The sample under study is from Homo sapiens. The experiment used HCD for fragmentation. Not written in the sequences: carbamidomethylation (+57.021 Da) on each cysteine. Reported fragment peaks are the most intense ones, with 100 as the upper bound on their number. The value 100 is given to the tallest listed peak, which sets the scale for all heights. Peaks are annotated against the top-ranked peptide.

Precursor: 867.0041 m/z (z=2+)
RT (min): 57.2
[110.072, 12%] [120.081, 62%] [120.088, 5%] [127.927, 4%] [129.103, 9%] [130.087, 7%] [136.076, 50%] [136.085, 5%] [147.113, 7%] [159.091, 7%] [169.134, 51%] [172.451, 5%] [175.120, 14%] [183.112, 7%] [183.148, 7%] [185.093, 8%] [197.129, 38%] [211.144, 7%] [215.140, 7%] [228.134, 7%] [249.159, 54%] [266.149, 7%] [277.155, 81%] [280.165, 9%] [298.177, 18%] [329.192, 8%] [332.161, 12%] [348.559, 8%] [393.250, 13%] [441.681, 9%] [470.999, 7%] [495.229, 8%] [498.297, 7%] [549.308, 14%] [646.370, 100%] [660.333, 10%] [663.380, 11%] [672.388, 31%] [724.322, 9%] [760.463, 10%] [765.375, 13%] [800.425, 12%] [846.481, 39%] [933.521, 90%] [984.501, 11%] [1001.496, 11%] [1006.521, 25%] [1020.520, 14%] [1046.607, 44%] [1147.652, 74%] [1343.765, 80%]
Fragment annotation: y1 (175.120) | y4 (549.308) | y5 (646.370) | y7 (846.481) | y8 (933.521) | y9 (1046.607) | y10 (1147.652) | y12 (1343.765) | y12++ (672.388) | b2 (277.155) | y12-H2O++ (663.380) | a2 (249.159) | internal-PV-CO (169.134) | internal-LP-CO (183.148) | internal-PV (197.129) | internal-LP (211.144) | internal-TL (215.140) | internal-PVT-H2O (280.165) | internal-PVT (298.177) | internal-PVTLS (498.297) | immonium F (120.081) | immonium Y (136.076)
Possible sequences:
  LYLPVTLSSIPVFQR | almost certain
Modifications: none; Chemical formula: C83H133N19O21; Theoretical neutral mass: 1731.9923 Da; Matched intensity: 77%; From protein: Neutral alpha-glucosidase AB (GANAB, Q14697); Residues: 791-805; Stretches of unproven order: L1-Y2, P4-V5, S9-I10, V12-Q14